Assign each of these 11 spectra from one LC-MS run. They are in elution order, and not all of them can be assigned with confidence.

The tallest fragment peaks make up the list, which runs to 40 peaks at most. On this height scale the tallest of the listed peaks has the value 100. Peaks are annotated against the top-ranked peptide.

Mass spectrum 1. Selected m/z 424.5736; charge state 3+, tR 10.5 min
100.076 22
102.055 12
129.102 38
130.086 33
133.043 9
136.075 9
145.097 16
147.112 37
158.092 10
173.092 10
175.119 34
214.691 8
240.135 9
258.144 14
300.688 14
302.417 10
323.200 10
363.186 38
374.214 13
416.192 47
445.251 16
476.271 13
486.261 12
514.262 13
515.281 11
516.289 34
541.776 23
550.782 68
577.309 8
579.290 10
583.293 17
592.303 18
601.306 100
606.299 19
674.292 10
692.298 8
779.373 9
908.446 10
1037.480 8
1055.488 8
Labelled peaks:
| m/z | ion |
|---|---|
| 175.119 | y1 +R |
| 374.214 | y3 +QA |
| 445.251 | y4 +A |
| 516.289 | y5 +A |
| 515.281 | b4 |
| 258.144 | b4(2+) |
| 158.092 | y1-17 |
| 102.055 | immonium E |
Candidate peptides:
1) LSK(+57.02)ELQAAQAR, probability 0.45
2) (+57.02)-LSKELQAAQAR, probability 0.20
3) LSKE(+57.02)LQAAQAR, probability 0.05

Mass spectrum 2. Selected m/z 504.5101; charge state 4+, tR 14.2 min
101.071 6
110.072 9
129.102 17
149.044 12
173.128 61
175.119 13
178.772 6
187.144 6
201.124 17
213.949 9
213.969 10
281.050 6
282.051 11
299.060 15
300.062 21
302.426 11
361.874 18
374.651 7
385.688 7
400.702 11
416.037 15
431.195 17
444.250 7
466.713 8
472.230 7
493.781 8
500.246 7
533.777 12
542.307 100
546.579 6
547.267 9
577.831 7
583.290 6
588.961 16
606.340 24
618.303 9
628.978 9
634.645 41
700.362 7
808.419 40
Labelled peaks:
| m/z | ion |
|---|---|
| 175.119 | y1 +R |
| 618.303 | y5 |
| 444.250 | y7(2+) +LR |
| 493.781 | y8(2+) +V |
| 542.307 | y9(2+) +P |
| 361.874 | y9(3+) |
| 577.831 | y10(2+) +A |
| 606.340 | y11(2+) +G |
| 634.645 | y16(3+) |
| 431.195 | b7(2+) |
| 466.713 | b8(2+) +A |
| 500.246 | p-17(4+) |
| 101.071 | immonium Q |
| 110.072 | immonium H |
Candidate peptides:
1) LH(+57.02)HAC(+57.02)QGAPVLRPSVC(+57.02)R, probability 0.35
2) LHH(+57.02)AC(+57.02)QGAPVLRPSVC(+57.02)R, probability 0.30

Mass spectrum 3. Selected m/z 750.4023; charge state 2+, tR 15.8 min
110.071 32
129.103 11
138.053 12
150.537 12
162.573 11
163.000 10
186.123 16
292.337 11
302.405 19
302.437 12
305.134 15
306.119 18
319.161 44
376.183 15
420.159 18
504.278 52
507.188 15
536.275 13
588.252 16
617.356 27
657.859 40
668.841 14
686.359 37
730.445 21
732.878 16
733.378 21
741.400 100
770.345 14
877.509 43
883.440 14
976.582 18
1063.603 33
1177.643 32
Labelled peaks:
| m/z | ion |
|---|---|
| 319.161 | y3 +GDK |
| 504.278 | y4 +K(+57.02) |
| 617.356 | y5 +I |
| 730.445 | y6 +L |
| 877.509 | y7 +F |
| 976.582 | y8 +V |
| 1063.603 | y9 +S |
| 1177.643 | y10 +N |
| 657.859 | y11(2+) +H |
| 686.359 | y12(2+) +G |
| 770.345 | b7 |
| 883.440 | b8 +L |
| 129.103 | y1-18 |
| 305.134 | b3-18 |
| 306.119 | b3-17 |
| 420.159 | b4-17 |
| 507.188 | b5-17 |
| 668.841 | b12-17(2+) |
| 741.400 | p-18(2+) |
| 110.071 | immonium H |
Candidate peptides:
1) QGHNSVFLIK(+57.02)GDK, probability 0.70

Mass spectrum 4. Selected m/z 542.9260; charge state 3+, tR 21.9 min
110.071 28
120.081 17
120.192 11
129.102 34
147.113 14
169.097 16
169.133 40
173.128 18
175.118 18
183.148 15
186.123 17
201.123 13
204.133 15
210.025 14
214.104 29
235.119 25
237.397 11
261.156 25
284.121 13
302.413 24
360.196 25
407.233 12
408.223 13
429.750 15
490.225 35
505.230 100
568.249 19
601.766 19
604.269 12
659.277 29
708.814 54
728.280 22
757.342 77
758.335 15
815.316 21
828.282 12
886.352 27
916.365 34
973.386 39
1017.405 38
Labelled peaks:
| m/z | ion |
|---|---|
| 147.113 | y1 +K |
| 204.133 | y2 +G |
| 261.156 | y3 +G |
| 408.223 | y4 +F |
| 568.249 | y5 +C(+57.02) |
| 728.280 | y6 +C(+57.02) |
| 815.316 | y7 +S |
| 916.365 | y8 +T |
| 1017.405 | y9 +T |
| 601.766 | y10(2+) +K(+57.02) |
| 659.277 | y11(2+) +D |
| 708.814 | y12(2+) +V |
| 757.342 | y13(2+) +P |
| 505.230 | y13(3+) |
| 129.102 | y1-18 |
| 186.123 | y2-18 |
| 407.233 | b4-18 |
| 183.148 | a2 |
| 120.081 | immonium F |
Candidate peptides:
1) LPVDK(+57.02)TTSC(+57.02)C(+57.02)FGGK, probability 0.75

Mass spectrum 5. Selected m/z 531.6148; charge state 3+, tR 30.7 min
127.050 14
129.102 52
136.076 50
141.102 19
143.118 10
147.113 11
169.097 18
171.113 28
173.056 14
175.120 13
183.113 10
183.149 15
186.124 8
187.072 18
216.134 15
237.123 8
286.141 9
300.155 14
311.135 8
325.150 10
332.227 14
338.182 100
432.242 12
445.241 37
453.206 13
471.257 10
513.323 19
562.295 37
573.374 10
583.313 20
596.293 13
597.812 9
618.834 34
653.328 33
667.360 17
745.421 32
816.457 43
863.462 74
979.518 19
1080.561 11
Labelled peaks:
| m/z | ion |
|---|---|
| 147.113 | y1 +K |
| 332.227 | y2 +K(+57.02) |
| 573.374 | y4 +LQ |
| 745.421 | y6 +GD |
| 816.457 | y7 +A |
| 979.518 | y8 +Y |
| 1080.561 | y9 +T |
| 597.812 | y10(2+) +N |
| 171.113 | b2 +LG |
| 300.155 | b3 +E |
| 129.102 | y1-18 |
| 143.118 | a2 |
| 286.141 | int. GEV |
| 136.076 | immonium Y |
Candidate peptides:
1) LGEVNTYAGDLQK(+57.02)K, probability 0.90

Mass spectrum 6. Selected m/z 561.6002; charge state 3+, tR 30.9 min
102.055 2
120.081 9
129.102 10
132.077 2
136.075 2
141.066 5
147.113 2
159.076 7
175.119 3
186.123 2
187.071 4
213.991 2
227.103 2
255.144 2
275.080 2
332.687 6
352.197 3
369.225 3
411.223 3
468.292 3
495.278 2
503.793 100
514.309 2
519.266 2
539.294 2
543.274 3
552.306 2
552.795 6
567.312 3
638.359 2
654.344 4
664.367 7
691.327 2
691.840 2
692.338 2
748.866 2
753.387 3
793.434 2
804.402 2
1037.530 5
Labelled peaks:
| m/z | ion |
|---|---|
| 147.113 | y1 +K |
| 411.223 | y3 +YT |
| 567.312 | y5 +GV |
| 664.367 | y6 +P |
| 332.687 | y6(2+) |
| 1037.530 | y9 +PEF |
| 519.266 | y9(2+) |
| 691.840 | y12(2+) +C(+57.02)GK |
| 748.866 | y13(2+) +N |
| 187.071 | b2 +GE |
| 129.102 | y1-18 |
| 793.434 | y7-18 |
| 159.076 | a2 |
| 102.055 | immonium E |
| 120.081 | immonium F |
| 136.075 | immonium Y |
| 692.338 | y12(2+) 13C |
Candidate peptides:
1) GENC(+57.02)GKPEFPGVYTK, probability 0.99

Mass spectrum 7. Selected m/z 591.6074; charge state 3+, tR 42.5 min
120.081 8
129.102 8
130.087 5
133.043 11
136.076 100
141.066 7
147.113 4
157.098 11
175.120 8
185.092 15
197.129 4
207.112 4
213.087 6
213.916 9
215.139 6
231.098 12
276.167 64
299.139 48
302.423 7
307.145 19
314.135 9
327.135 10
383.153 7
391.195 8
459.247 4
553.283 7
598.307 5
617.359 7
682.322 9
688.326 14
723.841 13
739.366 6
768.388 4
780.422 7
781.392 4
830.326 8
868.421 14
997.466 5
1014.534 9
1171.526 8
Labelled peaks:
| m/z | ion |
|---|---|
| 175.120 | y1 +R |
| 276.167 | y2 +T |
| 391.195 | y3 +N(+0.98) |
| 617.359 | y5 +IL |
| 780.422 | y6 +Y |
| 459.247 | y7(2+) +H |
| 1014.534 | y8 +P |
| 688.326 | y12(2+) |
| 723.841 | y13(2+) +A |
| 327.135 | b2 +YY |
| 299.139 | a2 |
| 157.098 | int. SP-28 |
| 185.092 | int. SP |
| 133.043 | immonium C(cam) |
| 136.076 | immonium Y |
Candidate peptides:
1) YYAGGC(+57.02)SPHYILN(+0.98)TR, probability 0.99

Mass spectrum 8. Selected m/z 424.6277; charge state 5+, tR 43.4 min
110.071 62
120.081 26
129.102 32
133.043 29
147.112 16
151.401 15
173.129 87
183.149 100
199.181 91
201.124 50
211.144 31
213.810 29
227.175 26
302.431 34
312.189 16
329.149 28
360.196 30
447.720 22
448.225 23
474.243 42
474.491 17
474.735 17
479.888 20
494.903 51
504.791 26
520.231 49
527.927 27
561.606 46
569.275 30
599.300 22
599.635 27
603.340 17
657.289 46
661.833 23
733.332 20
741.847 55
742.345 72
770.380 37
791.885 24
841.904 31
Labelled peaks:
| m/z | ion |
|---|---|
| 360.196 | y3 +QGR |
| 520.231 | y4 +C(+57.02) |
| 657.289 | y5 +H |
| 329.149 | y5(2+) |
| 770.380 | y6 +L |
| 569.275 | y9(2+) +MHV |
| 661.833 | y10(2+) +K(+57.02) |
| 741.847 | y11(2+) +C(+57.02) |
| 494.903 | y11(3+) |
| 527.927 | y12(3+) +V |
| 841.904 | y13(2+) +T |
| 561.606 | y13(3+) |
| 599.300 | y14(3+) +L |
| 227.175 | b2 +IL |
| 733.332 | y11-17(2+) |
| 199.181 | a2 |
| 173.129 | int. TV-28 |
| 183.149 | int. LP-28 |
| 201.124 | int. TV |
| 211.144 | int. LP |
| 110.071 | immonium H |
| 133.043 | immonium C(cam) |
| 599.635 | y14(3+) 13C |
| 742.345 | y11(2+) 13C |
Candidate peptides:
1) ILPLTVC(+57.02)K(+57.02)MHVLHC(+57.02)QGR, probability 0.70

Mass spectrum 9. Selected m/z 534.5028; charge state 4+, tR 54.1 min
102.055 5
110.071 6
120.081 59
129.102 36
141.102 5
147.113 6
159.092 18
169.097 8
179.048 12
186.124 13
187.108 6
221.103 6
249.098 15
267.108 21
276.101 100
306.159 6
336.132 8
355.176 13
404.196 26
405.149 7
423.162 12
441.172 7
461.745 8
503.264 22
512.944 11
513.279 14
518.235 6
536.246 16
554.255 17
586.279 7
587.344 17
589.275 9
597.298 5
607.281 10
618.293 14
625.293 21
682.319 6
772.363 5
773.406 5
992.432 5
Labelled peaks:
| m/z | ion |
|---|---|
| 179.048 | y1 +C(+57.02) |
| 276.101 | y2 +P |
| 404.196 | y3 +K |
| 503.264 | y4 +V |
| 618.293 | y5 +D |
| 992.432 | y9 |
| 589.275 | y10(2+) +K(+57.02) |
| 682.319 | y11(2+) +W |
| 267.108 | b2 +EH |
| 441.172 | b4 +SS |
| 554.255 | b5 +L |
| 625.293 | b6 +A |
| 772.363 | b7 +F |
| 249.098 | b2-18 |
| 336.132 | b3-18 |
| 423.162 | b4-18 |
| 536.246 | b5-18 |
| 607.281 | b6-18 |
| 102.055 | a1 |
| 597.298 | a6 |
| 110.071 | immonium H |
| 120.081 | immonium F |
| 159.092 | immonium W |
Candidate peptides:
1) EHSSLAFWK(+57.02)TDASDVKPC(+57.02), probability 0.75

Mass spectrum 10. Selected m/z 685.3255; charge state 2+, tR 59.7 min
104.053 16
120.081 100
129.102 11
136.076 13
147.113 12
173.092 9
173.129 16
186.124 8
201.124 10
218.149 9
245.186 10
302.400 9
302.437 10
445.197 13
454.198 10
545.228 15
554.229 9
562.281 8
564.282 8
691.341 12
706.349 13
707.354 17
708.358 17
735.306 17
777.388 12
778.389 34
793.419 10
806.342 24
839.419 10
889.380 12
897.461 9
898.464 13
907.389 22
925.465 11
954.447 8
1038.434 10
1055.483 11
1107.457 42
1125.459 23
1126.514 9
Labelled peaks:
| m/z | ion |
|---|---|
| 245.186 | y2 +IL |
| 735.306 | b6 |
| 806.342 | b7 +A |
| 907.389 | b8 +T |
| 454.198 | b8(2+) |
| 1038.434 | b9 +M |
| 1125.459 | b10 +S |
| 889.380 | b8-18 |
| 445.197 | b8-18(2+) |
| 1107.457 | b10-18 |
| 554.229 | b10-18(2+) |
| 104.053 | immonium M |
| 136.076 | immonium Y |
Candidate peptides:
1) YRGDQDATMSIL, probability 0.90

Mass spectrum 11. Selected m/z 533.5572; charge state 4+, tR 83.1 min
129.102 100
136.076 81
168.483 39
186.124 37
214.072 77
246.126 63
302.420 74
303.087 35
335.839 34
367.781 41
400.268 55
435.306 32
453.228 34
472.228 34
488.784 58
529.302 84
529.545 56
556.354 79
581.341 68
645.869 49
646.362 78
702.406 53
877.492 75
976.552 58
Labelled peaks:
| m/z | ion |
|---|---|
| 400.268 | y3 +KPR |
| 556.354 | y5 +GV |
| 186.124 | y5(3+) |
| 877.492 | y8 +ASY |
| 976.552 | y9 +V |
| 488.784 | y9(2+) |
| 581.341 | y10(2+) +K(+57.02) |
| 645.869 | y11(2+) +E |
| 702.406 | y12(2+) +I |
| 529.302 | p-17(4+) |
| 136.076 | immonium Y |
Candidate peptides:
1) KC(+57.02)LVNLIEK(+57.02)VASYGVKPR, probability 0.40

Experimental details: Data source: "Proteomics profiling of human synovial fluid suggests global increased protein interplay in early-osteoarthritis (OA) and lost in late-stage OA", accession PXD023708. In terms of species, the sample is from Homo sapiens. Sample conditions: material: synovial fluid; clinical group: knee osteoarthritis. Cleavage enzyme: trypsin. Recorded with HCD fragmentation (instrument: Q Exactive HF-X).